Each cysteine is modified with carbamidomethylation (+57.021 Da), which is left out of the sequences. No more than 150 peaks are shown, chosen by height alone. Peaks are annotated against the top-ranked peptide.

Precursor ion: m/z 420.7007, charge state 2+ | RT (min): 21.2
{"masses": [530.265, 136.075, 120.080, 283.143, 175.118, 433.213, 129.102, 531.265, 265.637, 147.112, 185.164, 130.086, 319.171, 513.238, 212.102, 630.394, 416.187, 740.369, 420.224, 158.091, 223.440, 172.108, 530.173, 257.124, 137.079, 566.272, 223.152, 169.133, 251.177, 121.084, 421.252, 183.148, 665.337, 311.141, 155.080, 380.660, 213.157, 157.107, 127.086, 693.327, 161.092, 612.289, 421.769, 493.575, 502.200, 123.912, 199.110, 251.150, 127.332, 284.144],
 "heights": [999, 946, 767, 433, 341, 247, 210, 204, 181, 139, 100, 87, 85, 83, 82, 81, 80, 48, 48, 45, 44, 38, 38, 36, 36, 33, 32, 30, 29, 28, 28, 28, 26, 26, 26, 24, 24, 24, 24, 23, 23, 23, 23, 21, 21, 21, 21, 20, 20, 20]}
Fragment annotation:
120.080 → imm. F
121.084 → imm. F M+1
136.075 → imm. Y
137.079 → imm. Y M+1
157.107 → y1-H2O
158.091 → y1-NH3
175.118 → y1
212.102 → internal-PN
257.124 → y5-NH3^2+
265.637 → y5^2+
283.143 → a2
284.144 → a2 M+1
311.141 → b2
319.171 → y3
416.187 → y4-NH3
433.213 → y4
513.238 → y5-NH3
530.265 → y5
531.265 → y5 M+1
693.327 → y6
Rank 1: FYPNSGR
Match confidence: 99%
Competing matches: none
Formula: C38H53N11O11
Monoisotopic mass: 839.3926 Da
Share of listed intensity explained: 78%
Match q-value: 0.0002
Source protein: Melanoma inhibitory activity protein 2 (Mia2, Q91ZV0)
Location: 1220-1226
Species: Mus musculus
Measured neutral mass: 839.387 Da

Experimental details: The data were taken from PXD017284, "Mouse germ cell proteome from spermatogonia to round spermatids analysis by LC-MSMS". Sample source (organism): Mus musculus. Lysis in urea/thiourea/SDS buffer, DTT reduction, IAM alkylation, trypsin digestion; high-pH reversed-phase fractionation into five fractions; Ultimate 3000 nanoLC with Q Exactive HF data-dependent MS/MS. Sample details: material: male germ cells; fraction: fraction 4. The digestion used trypsin. Setup: Q Exactive HF, HCD.